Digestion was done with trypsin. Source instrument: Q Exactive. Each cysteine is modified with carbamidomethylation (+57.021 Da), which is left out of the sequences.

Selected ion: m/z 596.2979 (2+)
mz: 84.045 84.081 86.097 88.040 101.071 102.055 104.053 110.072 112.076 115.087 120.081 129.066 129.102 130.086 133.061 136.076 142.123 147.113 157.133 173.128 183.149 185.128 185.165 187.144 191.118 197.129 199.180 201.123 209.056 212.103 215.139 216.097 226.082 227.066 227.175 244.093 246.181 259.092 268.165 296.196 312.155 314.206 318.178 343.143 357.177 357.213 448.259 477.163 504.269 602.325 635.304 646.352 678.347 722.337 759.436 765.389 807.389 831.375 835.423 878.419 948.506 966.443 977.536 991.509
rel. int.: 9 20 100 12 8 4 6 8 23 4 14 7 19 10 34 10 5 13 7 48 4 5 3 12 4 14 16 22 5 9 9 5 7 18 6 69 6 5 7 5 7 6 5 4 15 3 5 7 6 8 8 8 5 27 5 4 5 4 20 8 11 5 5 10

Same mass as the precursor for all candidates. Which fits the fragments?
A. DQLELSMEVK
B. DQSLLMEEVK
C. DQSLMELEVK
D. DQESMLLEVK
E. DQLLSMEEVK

Option E: DQLLSMEEVK.

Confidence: 99%
Fragment ions:
147.11  y1+
246.18  y2+
504.27  y4+
635.30  y5+
722.34  y6+
835.42  y7+
948.51  y8+
244.09  b2+
357.18  b3+
129.10  y1-H2O+
130.09  y1-NH3+
357.21  y3-H2O+
226.08  b2-H2O+
227.07  b2-NH3+
88.04  a1+
216.10  a2+
173.13  internal-LS-CO
199.18  internal-LL-CO
201.12  internal-LS
227.18  internal-LL
259.09  internal-EE
296.20  internal-LLS-H2O
314.21  internal-LLS
477.16  internal-SMEE
84.05  imm(E-H2O)
84.08  imm(K-NH3)
86.10  imm(L/I)
101.07  imm(Q)
102.06  imm(E)
104.05  imm(M)